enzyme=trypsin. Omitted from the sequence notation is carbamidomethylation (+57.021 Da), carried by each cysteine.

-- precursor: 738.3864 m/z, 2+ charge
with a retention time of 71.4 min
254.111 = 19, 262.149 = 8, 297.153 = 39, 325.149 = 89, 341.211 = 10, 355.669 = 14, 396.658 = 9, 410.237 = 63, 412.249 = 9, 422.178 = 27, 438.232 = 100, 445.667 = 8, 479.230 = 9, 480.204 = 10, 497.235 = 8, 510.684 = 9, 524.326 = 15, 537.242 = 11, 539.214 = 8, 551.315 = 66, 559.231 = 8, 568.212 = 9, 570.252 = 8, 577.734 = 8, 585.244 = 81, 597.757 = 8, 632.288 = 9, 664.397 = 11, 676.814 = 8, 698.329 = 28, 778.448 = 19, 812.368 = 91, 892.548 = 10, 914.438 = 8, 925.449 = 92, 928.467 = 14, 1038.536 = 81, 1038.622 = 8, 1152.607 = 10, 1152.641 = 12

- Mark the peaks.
  - y2, 262.149
- y3, 422.178
- y4, 585.244
- y5, 698.329
- y6, 812.368
- y7, 925.449
- y8, 1038.536
- b3, 254.111
- b4, 325.149
- b5, 438.232
- b6, 551.315
- b7, 664.397
- b8, 778.448
- y4-NH3, 568.212
- a4, 297.153
- a5, 410.237

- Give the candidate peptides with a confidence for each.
  [-17.0265]-QAAAIILNIYCSR
Est. probability: 0.99

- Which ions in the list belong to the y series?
  y2, y3, y4, y5, y6, y7 and y8.